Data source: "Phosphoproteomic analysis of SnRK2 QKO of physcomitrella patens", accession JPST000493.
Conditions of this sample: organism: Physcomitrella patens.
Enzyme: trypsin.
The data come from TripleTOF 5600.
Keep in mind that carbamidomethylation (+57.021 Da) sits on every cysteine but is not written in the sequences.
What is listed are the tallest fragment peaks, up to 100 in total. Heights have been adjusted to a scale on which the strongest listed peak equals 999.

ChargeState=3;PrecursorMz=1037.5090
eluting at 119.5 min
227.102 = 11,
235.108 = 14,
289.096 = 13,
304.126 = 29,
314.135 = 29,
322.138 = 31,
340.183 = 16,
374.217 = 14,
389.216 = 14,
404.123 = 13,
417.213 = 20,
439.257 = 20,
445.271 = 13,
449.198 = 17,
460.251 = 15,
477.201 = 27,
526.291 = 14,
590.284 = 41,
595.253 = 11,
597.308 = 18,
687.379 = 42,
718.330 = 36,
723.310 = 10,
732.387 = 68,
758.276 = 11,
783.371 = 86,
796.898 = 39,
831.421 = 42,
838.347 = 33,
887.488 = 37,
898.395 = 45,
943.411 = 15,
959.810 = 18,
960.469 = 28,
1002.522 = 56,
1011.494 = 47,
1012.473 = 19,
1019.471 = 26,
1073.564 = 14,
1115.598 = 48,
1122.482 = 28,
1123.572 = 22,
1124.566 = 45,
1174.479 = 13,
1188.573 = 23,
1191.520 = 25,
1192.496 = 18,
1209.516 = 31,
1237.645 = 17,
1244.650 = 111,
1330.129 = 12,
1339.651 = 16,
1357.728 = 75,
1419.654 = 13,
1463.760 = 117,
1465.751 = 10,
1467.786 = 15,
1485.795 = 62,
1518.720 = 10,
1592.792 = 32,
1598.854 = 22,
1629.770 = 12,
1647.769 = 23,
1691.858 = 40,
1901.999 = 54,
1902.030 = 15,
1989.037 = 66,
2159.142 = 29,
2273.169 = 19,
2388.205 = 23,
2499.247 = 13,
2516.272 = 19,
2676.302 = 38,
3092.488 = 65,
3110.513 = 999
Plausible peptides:
#1 YASICQDNGLSPIVEPEILLDGEHGIDR: 99%
Modifications: only the fixed ones; Precursor mass error: +0.8 ppm; Intensity explained: 68%; Cleavages seen: 19 of 27
Assigned peaks: 235.108 b2 | 304.126 b3-H2O | 322.138 b3 | 404.123 CQD internal | 417.213 b4-H2O | 439.257 PIVE internal | 460.251 y4 | 595.253 b5 | 597.308 y5 | 723.310 b6 | 732.387 y13++ | 783.371 y7 | 796.898 y14++ | 838.347 b7 | 898.395 y8 | 1011.494 y9 | 1122.482 b10 | 1124.566 y10 | 1191.520 b11-H2O | 1192.496 b11-NH3 | 1209.516 b11 | 1237.645 y11 | 1330.129 y24-NH3++ | 1419.654 b13 | 1463.760 y13 | 1518.720 b14 | 1592.792 y14 | 1629.770 b15-H2O | 1647.769 b15 | 1691.858 y15 | 1901.999 y17 | 1989.037 y18 | 2159.142 y20 | 2273.169 y21 | 2388.205 y22 | 2499.247 y23-NH3 | 2516.272 y23 | 2676.302 y24 | 3110.513 precursor